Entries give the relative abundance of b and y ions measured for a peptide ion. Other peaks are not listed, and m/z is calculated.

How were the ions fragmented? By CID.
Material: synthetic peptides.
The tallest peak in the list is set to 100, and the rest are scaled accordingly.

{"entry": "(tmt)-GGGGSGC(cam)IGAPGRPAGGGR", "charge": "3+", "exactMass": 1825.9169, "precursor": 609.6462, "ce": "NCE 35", "mz": [287.192, 344.213, 346.183, 401.235, 412.728, 417.220, 448.246, 458.256, 476.757, 514.273, 533.299, 545.288, 602.310, 641.825, 657.333, 670.374, 685.341, 705.859, 713.852, 727.396, 741.378, 742.363, 762.340, 769.888, 770.874, 798.399, 824.449, 826.910, 875.424, 932.446, 952.507, 1003.483], "intensity": [6, 6, 9, 9, 29, 6, 9, 14, 14, 100, 11, 14, 14, 6, 69, 3, 6, 3, 6, 6, 6, 3, 83, 6, 31, 9, 11, 43, 14, 29, 6, 43], "annotation": ["b1", "b2", "y4", "b3", "y9 2+", "y5", "y10 2+", "b4", "y11 2+", "y6", "y12 2+", "b5", "b6", "y14 2+", "b13 2+", "y7", "y15 2+", "b14 2+", "y16 2+", "y8", "b15 2+", "y17 2+", "b7", "b16 2+", "y18 2+", "b17 2+", "y9", "b18 2+", "b8", "b9", "y11", "b10"]}

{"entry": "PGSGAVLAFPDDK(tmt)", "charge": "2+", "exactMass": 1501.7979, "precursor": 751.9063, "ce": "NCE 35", "mz": [242.114, 299.135, 370.172, 376.276, 469.241, 491.303, 582.325, 606.330, 653.362, 703.382, 800.430, 850.451, 921.488, 1012.510, 1034.572, 1127.537, 1133.640, 1348.731], "intensity": [1, 2, 8, 13, 14, 12, 16, 3, 23, 100, 25, 65, 45, 3, 32, 4, 8, 1], "annotation": ["b3", "b4", "b5", "y1", "b6", "y2", "b7", "y3", "b8", "y4", "b9", "y5", "y6", "b11", "y7", "b12", "y8", "y11"]}

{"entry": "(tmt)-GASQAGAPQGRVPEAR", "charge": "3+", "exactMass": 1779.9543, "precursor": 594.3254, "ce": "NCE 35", "mz": [175.119, 246.156, 358.229, 472.251, 505.281, 571.320, 573.319, 605.828, 644.357, 655.362, 701.378, 703.889, 712.374, 747.892, 768.410, 772.415, 803.929], "intensity": [1, 20, 1, 2, 2, 2, 3, 3, 1, 4, 4, 1, 2, 1, 100, 9, 8], "annotation": ["y1", "y2", "b2", "y4", "y9 2+", "y5", "b4", "b11 2+", "b5", "b12 2+", "b6", "b13 2+", "y14 2+", "y15 2+", "b14 2+", "b7", "b15 2+"]}

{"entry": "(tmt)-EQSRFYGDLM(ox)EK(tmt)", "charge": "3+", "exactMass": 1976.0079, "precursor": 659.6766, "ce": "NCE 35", "mz": [359.213, 376.276, 505.318, 606.796, 702.363, 765.438, 801.377, 880.465], "intensity": [7, 13, 7, 100, 13, 27, 7, 13], "annotation": ["b1", "y1", "y2", "b8 2+", "y9 2+", "y4", "b11 2+", "y5"]}

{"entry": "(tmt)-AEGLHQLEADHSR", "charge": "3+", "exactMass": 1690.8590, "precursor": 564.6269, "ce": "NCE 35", "mz": [175.119, 262.151, 369.211, 399.210, 414.204, 430.250, 433.240, 478.233, 487.271, 489.782, 514.237, 546.763, 554.303, 585.274, 589.822, 600.355, 631.815, 647.335, 696.337, 714.317, 715.865, 737.414, 759.381, 827.401, 865.473, 955.459], "intensity": [3, 6, 29, 39, 4, 7, 100, 14, 7, 28, 24, 31, 39, 18, 8, 36, 8, 52, 6, 38, 19, 25, 10, 37, 2, 14], "annotation": ["y1", "y2", "b5 2+", "y3", "y7 2+", "b2", "b6 2+", "y8 2+", "b3", "b7 2+", "y4", "y9 2+", "b8 2+", "y5", "b9 2+", "b4", "y11 2+", "b10 2+", "y12 2+", "y6", "b11 2+", "b5", "b12 2+", "y7", "b6", "y8"]}

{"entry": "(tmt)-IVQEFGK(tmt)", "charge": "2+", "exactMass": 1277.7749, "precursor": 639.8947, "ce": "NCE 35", "mz": [343.254, 376.276, 433.297, 442.323, 570.381, 580.366, 699.424, 709.408, 837.467, 846.492, 903.514, 936.535], "intensity": [65, 10, 30, 43, 30, 60, 43, 36, 52, 18, 7, 100], "annotation": ["b1", "y1", "y2", "b2", "b3", "y3", "b4", "y4", "y5", "b5", "b6", "y6"]}

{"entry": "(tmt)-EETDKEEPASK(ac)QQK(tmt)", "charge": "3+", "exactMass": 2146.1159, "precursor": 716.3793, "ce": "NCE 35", "mz": [316.700, 359.213, 376.276, 401.753, 416.716, 445.269, 481.237, 488.255, 504.334, 529.314, 545.759, 593.835, 594.285, 629.804, 632.393, 658.356, 673.320, 704.330, 758.372, 802.498, 822.402, 830.441, 832.425, 886.431, 889.530, 894.962, 960.568, 961.468, 1057.620, 1090.510, 1186.663, 1258.600, 1345.632, 1515.738], "intensity": [1, 1, 28, 6, 2, 11, 3, 3, 39, 100, 8, 4, 6, 15, 46, 4, 24, 14, 27, 23, 28, 2, 7, 18, 20, 4, 5, 13, 22, 36, 1, 7, 3, 1], "annotation": ["y3 2+", "b1", "y1", "y4 2+", "b5 2+", "y5 2+", "b6 2+", "b2", "y2", "y7 2+", "b7 2+", "y8 2+", "b8 2+", "b9 2+", "y3", "y9 2+", "b10 2+", "b4", "b11 2+", "y4", "b12 2+", "y12 2+", "b5", "b13 2+", "y5", "y13 2+", "y6", "b6", "y7", "b7", "y8", "b9", "b10", "b11"]}

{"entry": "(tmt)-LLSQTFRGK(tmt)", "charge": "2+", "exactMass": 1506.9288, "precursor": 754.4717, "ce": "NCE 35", "mz": [343.254, 376.276, 419.261, 433.297, 456.338, 483.290, 526.806, 538.327, 543.370, 566.837, 583.348, 589.398, 671.429, 736.467, 772.477, 837.514, 919.545, 965.573, 1052.605, 1075.646, 1132.668, 1165.689], "intensity": [73, 19, 3, 55, 55, 5, 16, 10, 29, 12, 18, 12, 27, 66, 14, 27, 10, 25, 99, 34, 16, 100], "annotation": ["b1", "y1", "y5 2+", "y2", "b2", "y6 2+", "y7 2+", "b7 2+", "b3", "b8 2+", "y8 2+", "y3", "b4", "y4", "b5", "y5", "b6", "y6", "y7", "b7", "b8", "y8"]}

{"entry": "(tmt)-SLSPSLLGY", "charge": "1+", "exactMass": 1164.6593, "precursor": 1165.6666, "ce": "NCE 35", "mz": [430.286, 517.318, 552.303, 649.356, 701.403, 736.388, 814.487, 927.571, 984.593], "intensity": [10, 35, 1, 8, 20, 2, 65, 100, 42], "annotation": ["b2", "b3", "y5", "y6", "b5", "y7", "b6", "b7", "b8"]}

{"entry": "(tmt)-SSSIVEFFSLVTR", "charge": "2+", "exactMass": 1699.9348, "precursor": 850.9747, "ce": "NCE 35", "mz": [276.167, 317.202, 375.235, 404.234, 488.319, 491.266, 549.303, 575.351, 604.350, 605.845, 649.361, 703.419, 722.420, 832.461, 869.488, 979.530, 998.531, 1097.599, 1126.598, 1210.683, 1213.630, 1297.715, 1326.714, 1384.747, 1425.783, 1526.830], "intensity": [2, 12, 4, 14, 5, 42, 1, 14, 55, 12, 1, 50, 19, 100, 65, 40, 55, 75, 21, 23, 18, 23, 6, 33, 10, 10], "annotation": ["y2", "b1", "y3", "b2", "y4", "b3", "y9 2+", "y5", "b4", "y10 2+", "y11 2+", "b5", "y6", "b6", "y7", "b7", "y8", "y9", "b8", "y10", "b9", "y11", "b10", "y12", "b11", "b12"]}

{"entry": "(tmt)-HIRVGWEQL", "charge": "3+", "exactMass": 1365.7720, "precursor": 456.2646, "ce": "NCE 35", "mz": [132.102, 260.160, 318.711, 396.756, 444.240, 489.795, 554.317, 618.346], "intensity": [1, 1, 6, 2, 36, 13, 26, 100], "annotation": ["y1", "y2", "b3 2+", "b5 2+", "y7 2+", "b6 2+", "b7 2+", "b8 2+"]}

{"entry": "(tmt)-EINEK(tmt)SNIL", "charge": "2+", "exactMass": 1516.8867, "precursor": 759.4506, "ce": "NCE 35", "mz": [359.229, 472.297, 523.806, 536.824, 580.340, 586.340, 637.361, 693.903, 715.382, 803.519, 932.561, 1046.604, 1072.640, 1159.672, 1273.715], "intensity": [17, 9, 2, 17, 13, 7, 100, 69, 16, 17, 5, 15, 2, 15, 1], "annotation": ["y3", "b2", "y7 2+", "b5 2+", "b6 2+", "b3", "b7 2+", "b8 2+", "b4", "y5", "y6", "y7", "b5", "b6", "b7"]}